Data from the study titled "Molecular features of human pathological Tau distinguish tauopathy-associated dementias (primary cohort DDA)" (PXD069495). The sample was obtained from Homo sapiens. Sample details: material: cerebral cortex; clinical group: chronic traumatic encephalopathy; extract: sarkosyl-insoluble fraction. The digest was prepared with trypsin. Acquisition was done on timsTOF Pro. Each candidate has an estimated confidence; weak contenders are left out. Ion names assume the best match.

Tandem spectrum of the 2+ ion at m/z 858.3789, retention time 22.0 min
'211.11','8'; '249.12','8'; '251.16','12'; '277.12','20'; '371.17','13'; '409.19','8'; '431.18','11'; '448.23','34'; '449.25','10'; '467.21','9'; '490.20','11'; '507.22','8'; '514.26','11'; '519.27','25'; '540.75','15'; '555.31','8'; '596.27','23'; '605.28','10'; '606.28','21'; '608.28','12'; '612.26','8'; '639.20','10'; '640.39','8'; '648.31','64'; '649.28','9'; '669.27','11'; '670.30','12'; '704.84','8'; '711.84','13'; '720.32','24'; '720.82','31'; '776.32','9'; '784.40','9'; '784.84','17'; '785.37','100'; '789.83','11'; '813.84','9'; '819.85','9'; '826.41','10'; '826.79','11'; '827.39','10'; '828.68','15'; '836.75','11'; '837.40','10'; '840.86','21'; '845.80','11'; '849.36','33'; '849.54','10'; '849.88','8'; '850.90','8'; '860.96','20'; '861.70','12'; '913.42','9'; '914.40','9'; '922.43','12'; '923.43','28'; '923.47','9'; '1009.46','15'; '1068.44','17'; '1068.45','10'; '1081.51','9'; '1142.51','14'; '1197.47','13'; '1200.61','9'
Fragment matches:
| m/z | ion |
|---|---|
| 448.23 | y3+ |
| 519.27 | y4+ |
| 648.31 | y5+ |
| 785.37 | y6+ |
| 922.43 | y7+ |
| 1009.46 | y8+ |
| 540.75 | y9++ |
| 605.28 | y10++ |
| 720.32 | y12++ |
| 784.84 | y13++ |
| 277.12 | b2+ |
| 507.22 | b4+ |
| 1068.44 | b9+ |
| 1197.47 | b10+ |
| 596.27 | y10-H2O++ |
| 776.32 | b7-H2O+ |
| 249.12 | a2+ |
| 849.36 | p-H2O++ |
| 720.82 | y12++ M+1 |
Candidate peptides:
1) FETEEASHHEAC(pam)VR (99%)
Modified residues: propionamide on C12
Calculated monoisotopic mass: 1714.7369 Da
Precursor error: +3.7 ppm
Share of listed intensity explained: 49%
Protein: Septin-8 (SEPTIN8, Q92599)
Location: 69-82
Peptide ends: one end was not made by the enzyme